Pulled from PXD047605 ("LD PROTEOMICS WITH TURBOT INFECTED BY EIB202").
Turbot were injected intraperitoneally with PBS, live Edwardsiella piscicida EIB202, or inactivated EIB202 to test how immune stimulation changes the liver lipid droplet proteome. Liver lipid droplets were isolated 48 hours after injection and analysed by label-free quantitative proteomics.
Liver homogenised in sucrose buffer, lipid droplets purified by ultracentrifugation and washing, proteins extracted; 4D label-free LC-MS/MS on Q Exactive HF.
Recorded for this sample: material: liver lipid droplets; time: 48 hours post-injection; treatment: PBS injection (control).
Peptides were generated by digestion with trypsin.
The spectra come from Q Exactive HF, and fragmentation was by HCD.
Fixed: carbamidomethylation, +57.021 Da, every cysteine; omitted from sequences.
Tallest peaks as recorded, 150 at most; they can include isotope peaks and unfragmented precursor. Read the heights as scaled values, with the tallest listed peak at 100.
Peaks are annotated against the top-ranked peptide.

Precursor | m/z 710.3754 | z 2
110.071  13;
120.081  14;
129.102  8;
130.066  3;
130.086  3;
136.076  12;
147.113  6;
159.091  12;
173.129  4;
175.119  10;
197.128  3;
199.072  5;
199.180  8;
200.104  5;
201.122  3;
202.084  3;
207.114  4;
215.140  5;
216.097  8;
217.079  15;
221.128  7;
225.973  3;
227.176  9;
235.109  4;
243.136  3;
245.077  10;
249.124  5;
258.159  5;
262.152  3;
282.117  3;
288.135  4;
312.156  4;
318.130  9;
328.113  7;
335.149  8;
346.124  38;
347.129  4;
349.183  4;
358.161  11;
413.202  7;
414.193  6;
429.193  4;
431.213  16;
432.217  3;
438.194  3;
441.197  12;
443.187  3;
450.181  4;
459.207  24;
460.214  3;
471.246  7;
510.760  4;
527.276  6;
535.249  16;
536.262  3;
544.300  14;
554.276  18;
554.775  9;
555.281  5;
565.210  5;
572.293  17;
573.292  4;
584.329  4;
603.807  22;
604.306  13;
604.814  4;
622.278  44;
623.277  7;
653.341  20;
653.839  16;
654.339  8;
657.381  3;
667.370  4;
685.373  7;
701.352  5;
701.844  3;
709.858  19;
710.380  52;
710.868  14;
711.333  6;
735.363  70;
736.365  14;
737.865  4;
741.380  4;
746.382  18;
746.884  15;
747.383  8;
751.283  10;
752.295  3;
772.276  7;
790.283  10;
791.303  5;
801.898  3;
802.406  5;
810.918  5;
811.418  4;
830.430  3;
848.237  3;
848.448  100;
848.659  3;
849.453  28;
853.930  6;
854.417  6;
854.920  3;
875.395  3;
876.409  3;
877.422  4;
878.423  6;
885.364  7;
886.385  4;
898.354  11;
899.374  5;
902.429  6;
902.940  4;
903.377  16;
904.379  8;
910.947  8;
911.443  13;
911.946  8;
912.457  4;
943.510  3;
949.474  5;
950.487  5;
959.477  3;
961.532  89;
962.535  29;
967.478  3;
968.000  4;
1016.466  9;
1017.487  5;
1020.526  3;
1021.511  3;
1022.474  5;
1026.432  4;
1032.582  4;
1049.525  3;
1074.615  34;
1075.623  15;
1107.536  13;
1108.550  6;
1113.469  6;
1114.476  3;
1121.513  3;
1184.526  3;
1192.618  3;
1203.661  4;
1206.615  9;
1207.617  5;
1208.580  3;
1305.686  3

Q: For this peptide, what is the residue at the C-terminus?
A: The residue is arginine (R).

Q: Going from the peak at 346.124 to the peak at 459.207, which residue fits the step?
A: The gap comes to 113.083. The residue that fits is leucine or isoleucine (L/I), residue mass 113.084.

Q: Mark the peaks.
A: 175.119 y_1 +R | 262.152 y_2 +S | 349.183 y_3 +S | 535.249 y_5 +GE | 622.278 y_6 +S | 735.363 y_7 +L | 848.448 y_8 +I | 961.532 y_9 +I | 1074.615 y_10 +I | 1203.661 y_11 +E | 217.079 b_2 +TN(deam) | 346.124 b_3 +E | 459.207 b_4 +I | 572.293 b_5 +I | 685.373 b_6 +I | 460.214 y_4-H2O | 830.430 y_8-H2O | 199.072 b_2-H2O | 328.113 b_3-H2O | 441.197 b_4-H2O | 667.370 b_6-H2O | 318.130 a_3 | 431.213 a_4 | 544.300 a_5 | 657.381 a_6 | 173.129 internal-LS-CO | 199.180 internal-II-CO | 201.122 internal-LS | 215.140 internal-EI-CO | 227.176 internal-II | 243.136 internal-EI | 245.077 internal-N(deam)E | 358.161 internal-N(deam)EI | 471.246 internal-N(deam)EII | 347.129 b_3 isotope | 432.217 a_4 isotope | 573.292 b_5 isotope | 623.277 y_6 isotope | 736.365 y_7 isotope | 849.453 y_8 isotope | 962.535 y_9 isotope | 1075.623 y_10 isotope

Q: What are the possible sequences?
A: TN(deam)EIIILSGESSR, probability 90%